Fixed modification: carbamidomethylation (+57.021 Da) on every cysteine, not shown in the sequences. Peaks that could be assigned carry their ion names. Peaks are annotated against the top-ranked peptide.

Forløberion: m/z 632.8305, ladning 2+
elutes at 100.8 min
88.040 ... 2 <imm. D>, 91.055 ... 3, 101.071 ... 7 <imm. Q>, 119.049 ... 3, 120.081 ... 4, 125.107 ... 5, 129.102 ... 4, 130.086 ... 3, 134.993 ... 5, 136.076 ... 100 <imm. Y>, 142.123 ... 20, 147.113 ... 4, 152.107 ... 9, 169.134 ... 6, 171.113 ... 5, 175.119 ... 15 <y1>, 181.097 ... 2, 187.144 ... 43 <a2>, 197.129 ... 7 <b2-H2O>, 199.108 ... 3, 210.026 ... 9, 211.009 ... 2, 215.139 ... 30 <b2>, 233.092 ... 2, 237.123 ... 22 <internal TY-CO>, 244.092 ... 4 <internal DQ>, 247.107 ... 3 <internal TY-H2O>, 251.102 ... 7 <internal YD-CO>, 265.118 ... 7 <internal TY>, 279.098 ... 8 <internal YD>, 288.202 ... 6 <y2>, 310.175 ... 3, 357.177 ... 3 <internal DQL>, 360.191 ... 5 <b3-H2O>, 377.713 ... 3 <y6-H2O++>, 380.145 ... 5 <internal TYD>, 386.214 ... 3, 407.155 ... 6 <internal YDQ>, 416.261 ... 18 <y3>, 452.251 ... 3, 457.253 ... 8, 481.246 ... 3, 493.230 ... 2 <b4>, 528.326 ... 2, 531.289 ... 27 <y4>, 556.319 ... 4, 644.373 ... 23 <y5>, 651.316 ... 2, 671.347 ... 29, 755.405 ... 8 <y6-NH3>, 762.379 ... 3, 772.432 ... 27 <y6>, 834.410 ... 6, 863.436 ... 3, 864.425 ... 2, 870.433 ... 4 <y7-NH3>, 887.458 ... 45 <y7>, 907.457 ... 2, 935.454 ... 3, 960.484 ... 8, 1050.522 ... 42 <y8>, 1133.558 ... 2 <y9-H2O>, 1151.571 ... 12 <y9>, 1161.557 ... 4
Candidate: LTYDQLDQLR
P(correct): 99%
Modified residues: none
Monoisotopic mass: 1263.6459 Da
Mass error: +0.4 ppm
Share of listed intensity explained: 74%
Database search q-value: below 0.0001
Organism: Leishmania tarentolae
Stretches of unproven order: none
Likely interfering peptide: RSAAAVDYTPTYFAAYK (3+), giving y1 147.11, y2 310.18, b4 386.21, y4 452.25, b5 457.25, b6 556.32, b7 671.35, y6 762.38, b8 834.41, y7 863.44, b9 935.45, y8 960.48

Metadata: The study covers Leishmania tarentolae and Trypanosoma cruzi cruzi. The protease here was trypsin. The spectra were recorded on Q Exactive.